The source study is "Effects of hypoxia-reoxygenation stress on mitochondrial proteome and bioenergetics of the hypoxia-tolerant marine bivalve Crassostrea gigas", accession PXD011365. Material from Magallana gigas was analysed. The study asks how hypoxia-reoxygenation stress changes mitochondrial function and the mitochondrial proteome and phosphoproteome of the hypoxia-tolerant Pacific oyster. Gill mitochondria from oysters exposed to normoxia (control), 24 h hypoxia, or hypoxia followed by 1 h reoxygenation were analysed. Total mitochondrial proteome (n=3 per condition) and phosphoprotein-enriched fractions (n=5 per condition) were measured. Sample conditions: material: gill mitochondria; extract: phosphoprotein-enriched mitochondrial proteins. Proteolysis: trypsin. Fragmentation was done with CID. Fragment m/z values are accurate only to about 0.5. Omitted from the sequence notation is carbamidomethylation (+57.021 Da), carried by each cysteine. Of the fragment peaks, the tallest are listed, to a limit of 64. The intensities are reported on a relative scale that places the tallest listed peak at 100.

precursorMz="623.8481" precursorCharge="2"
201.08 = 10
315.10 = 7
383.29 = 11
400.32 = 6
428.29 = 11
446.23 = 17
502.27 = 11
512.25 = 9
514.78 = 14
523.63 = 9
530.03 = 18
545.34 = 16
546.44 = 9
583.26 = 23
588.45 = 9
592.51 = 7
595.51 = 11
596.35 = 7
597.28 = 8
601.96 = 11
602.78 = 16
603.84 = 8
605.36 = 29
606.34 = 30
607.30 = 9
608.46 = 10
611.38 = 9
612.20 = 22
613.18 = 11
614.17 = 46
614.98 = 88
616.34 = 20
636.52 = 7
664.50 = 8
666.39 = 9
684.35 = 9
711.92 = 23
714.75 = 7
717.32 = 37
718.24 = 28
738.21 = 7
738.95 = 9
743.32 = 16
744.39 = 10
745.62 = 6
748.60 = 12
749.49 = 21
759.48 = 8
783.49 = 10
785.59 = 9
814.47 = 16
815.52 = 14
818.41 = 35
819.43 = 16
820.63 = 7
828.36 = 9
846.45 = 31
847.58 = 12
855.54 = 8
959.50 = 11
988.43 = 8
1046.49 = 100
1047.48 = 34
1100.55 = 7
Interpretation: TVSLETAVDALK (confidence 99%)
Calculated mass: 1245.6816 Da
Precursor error: +0.0 ppm
Cleavages seen: 8 of 11
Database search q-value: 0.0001
Measured neutral mass: 1245.682 Da
Ions assigned: 446.23 (y4), 545.34 (y5), 616.34 (y6), 717.32 (y7), 846.45 (y8), 959.50 (y9), 1046.49 (y10), 201.08 (b2), 1100.55 (b11), 383.29 (b4-H2O), 512.25 (b5-H2O), 684.35 (b7-H2O), 783.49 (b8-H2O), 502.27 (a5), 614.98 (prec-H2O(2+)), 847.58 (y8+i), 1047.48 (y10+i)